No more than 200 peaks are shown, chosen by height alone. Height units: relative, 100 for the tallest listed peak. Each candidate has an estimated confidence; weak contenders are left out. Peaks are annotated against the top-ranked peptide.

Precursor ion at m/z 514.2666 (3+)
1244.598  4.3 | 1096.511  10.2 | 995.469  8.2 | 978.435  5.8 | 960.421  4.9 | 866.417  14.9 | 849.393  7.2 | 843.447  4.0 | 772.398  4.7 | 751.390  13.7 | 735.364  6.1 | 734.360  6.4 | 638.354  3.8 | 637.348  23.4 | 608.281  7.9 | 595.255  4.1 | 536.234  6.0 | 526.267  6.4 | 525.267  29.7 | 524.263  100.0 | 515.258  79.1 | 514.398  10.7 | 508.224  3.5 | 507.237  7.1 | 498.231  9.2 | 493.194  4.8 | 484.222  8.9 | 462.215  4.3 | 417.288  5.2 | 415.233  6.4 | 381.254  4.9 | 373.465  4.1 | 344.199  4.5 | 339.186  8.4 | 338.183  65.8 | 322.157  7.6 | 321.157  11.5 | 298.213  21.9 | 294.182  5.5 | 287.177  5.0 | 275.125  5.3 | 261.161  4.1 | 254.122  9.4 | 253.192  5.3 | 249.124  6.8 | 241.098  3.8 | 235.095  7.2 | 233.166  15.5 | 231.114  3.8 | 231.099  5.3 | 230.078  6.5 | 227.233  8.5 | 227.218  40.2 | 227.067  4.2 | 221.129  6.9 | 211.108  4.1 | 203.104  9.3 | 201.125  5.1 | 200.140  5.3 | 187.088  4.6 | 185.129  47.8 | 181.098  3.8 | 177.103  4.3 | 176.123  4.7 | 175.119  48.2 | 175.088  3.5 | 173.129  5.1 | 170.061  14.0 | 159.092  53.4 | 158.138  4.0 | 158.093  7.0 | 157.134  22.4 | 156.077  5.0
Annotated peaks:
175.119  y1+
338.183  y2+
524.263  y3+
637.348  y4+
751.390  y5+
866.417  y6+
995.469  y7+
498.231  y7++
1096.511  y8+
185.129  b2+
298.213  b3+
158.093  y1-NH3+
321.157  y2-NH3+
507.237  y3-NH3+
254.122  y3-NH3++
734.360  y5-NH3+
849.393  y6-NH3+
978.435  y7-NH3+
157.134  a2+
203.104  internal TE-CO
221.129  internal FT-CO
230.078  internal DN
231.099  internal TE
231.114  internal FT-H2O
233.166  internal LF-CO
249.124  internal FT
261.161  internal LF
493.194  internal FTED
159.092  W immonium
158.138  a2+ iso1
176.123  y1+ iso1
339.186  y2+ iso1
525.267  y3+ iso1
526.267  y3+ iso2
638.354  y4+ iso1
735.364  y5-NH3+ iso1
Match: IALFTEDNLWYR [0.99]
Modified residues: none
Elemental formula: C73H105N17O20
Calculated monoisotopic mass: 1539.7722 Da
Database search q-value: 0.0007
Cleavage: one end was not made by the enzyme
Order taken from the database: I1-A2

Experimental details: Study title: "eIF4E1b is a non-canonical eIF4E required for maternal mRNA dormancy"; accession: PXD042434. organism=Danio rerio. Proteolysis: trypsin. Fragmentation technique: HCD.